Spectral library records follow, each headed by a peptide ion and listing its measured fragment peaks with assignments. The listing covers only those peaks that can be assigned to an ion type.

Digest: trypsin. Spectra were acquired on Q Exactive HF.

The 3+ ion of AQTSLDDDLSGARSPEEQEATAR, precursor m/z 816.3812
158.092 11 y1-NH3
172.108 13 a2
173.129 18 int SL-CO
175.119 47 y1
183.077 63 b2-NH3
189.088 12 int TS
200.102 100 b2
201.124 17 int SL
212.103 16 int QT-H2O
216.098 17 int SGA
230.113 11 int QT
301.154 13 b3
418.244 23 y4
675.335 20 y6
801.401 29 y15^2
804.387 13 y7
858.903 20 y16^2
916.433 16 y17^2
973.938 24 y18^2
1030.475 28 y9
1073.990 24 y20^2
1117.512 16 y10
1124.511 29 y21^2
Conf.: 99%

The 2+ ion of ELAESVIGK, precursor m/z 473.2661
129.102 100 y1-H2O
130.086 12 y1-NH3
147.113 18 y1
186.123 17 y2-H2O
187.107 17 y2-NH3
204.134 78 y2
215.139 72 a2
225.123 10 b2-H2O
270.107 22 int AES-H2O
288.117 15 int AES
296.160 10 b3-H2O
317.218 50 y3
503.318 33 y5
632.363 17 y6
703.398 24 y7
Conf.: 99%

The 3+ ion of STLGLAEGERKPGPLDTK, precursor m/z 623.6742
129.102 100 y1-H2O
130.087 14 y1-NH3
143.118 24 int LG-CO
147.112 20 y1
161.092 40 a2
171.076 28 b2-H2O
171.113 24 int LG
187.144 24 int TL-CO
189.087 43 b2
197.129 11 int TL-H2O
201.087 11 int AE
215.139 11 int TL
230.150 11 y2-H2O
242.150 11 int GLA
248.160 61 y2
284.160 19 b3-H2O
284.197 11 int LGL
363.188 12 y3
480.244 12 int PGPLD
573.319 11 y5
599.328 11 y11^2
663.853 10 y12^2
699.375 25 y13^2
727.397 27 y7
775.916 11 y15-NH3^2
784.426 58 y15^2
840.972 21 y16^2
Conf.: 99%